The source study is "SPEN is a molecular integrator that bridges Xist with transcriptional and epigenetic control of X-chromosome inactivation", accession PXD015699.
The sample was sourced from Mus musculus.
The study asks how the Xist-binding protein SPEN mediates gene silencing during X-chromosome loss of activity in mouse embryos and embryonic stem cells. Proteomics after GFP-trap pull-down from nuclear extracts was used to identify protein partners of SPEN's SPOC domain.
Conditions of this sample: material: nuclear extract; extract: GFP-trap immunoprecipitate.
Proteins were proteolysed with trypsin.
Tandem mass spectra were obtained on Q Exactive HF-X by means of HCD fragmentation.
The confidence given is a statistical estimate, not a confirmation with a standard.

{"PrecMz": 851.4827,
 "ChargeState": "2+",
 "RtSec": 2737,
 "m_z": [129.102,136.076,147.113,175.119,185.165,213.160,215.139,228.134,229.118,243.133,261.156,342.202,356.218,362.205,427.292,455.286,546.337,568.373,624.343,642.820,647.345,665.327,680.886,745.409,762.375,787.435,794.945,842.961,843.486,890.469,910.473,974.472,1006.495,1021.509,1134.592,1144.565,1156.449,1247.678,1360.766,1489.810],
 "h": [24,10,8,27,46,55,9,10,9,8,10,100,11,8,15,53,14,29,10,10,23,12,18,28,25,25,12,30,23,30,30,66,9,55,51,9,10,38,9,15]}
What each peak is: 147.113 (y1); 261.156 (y2); 362.205 (y3); 647.345 (y5); 762.375 (y6); 890.469 (y7); 1021.509 (y8); 1134.592 (y9); 1247.678 (y10); 624.343 (y10^2); 1360.766 (y11); 680.886 (y11^2); 1489.810 (y12); 745.409 (y12^2); 794.945 (y13^2); 213.160 (b2); 342.202 (b3); 455.286 (b4); 568.373 (b5); 129.102 (y1-H2O); 185.165 (a2); 427.292 (a4); 842.961 (parent-NH3^2); 215.139 (int. EI-CO); 229.118 (int. VE); 243.133 (int. EI); 356.218 (int. EIL)
Peptide call: IVEILLMKDRETNK
Probability: 99%
Precursor error: +0.8 ppm
Cleavages seen: 12 of 13
Neutral mass: 1700.951 Da
Order not fixed by the main ion series: R10-E11